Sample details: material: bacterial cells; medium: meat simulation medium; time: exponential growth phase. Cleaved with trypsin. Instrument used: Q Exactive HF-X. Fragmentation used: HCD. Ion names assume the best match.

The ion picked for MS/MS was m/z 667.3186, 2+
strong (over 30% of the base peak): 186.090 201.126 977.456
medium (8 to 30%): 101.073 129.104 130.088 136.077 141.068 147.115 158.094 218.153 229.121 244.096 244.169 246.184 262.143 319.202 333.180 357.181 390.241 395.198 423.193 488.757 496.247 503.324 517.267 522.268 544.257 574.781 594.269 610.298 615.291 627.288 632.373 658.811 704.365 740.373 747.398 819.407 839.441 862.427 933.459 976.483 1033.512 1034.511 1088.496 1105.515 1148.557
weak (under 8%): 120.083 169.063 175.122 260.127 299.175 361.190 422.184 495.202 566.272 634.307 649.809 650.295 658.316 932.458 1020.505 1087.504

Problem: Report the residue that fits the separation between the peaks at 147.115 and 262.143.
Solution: The peaks are 115.028 apart, matching aspartate (D) with residue mass 115.027.

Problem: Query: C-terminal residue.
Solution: Lysine, i.e. K.

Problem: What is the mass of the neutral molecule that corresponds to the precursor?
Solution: 1332.623 Da [(m/z − 1.00728) × 2].

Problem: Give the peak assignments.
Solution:
147.115,y1
262.143,y2
333.180,y3
496.247,y4
627.288,y5
740.373,y6
839.441,y7
488.757,y8++
517.267,y9++
1148.557,y10
574.781,y10++
610.298,y11++
186.090,b2
495.202,b5
594.269,b6
129.104,y1-H2O
130.088,y1-NH3
566.272,y10-NH3++
169.063,b2-NH3
158.094,a2
658.316,parent-H2O++
658.811,parent-NH3++
244.096,AN(deam)G internal
136.077,immonium Y

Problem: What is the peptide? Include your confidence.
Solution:
#1 NAN(deam)GHVIMYADK (98%)

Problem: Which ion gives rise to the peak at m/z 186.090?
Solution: m/z 186.090 = b2; the first 2 residues (NA), charge 1+.

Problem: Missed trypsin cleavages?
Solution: None.

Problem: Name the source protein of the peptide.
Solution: UvrABC system protein B (uvrB, A0AB35FXK9, Leuconostoc gelidum), residues 551 to 562; the same sequence is also encoded elsewhere (other genes: 1).

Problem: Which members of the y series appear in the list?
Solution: y1, y2, y3, y4, y5, y6, y7, y8, y9, y10 and y11.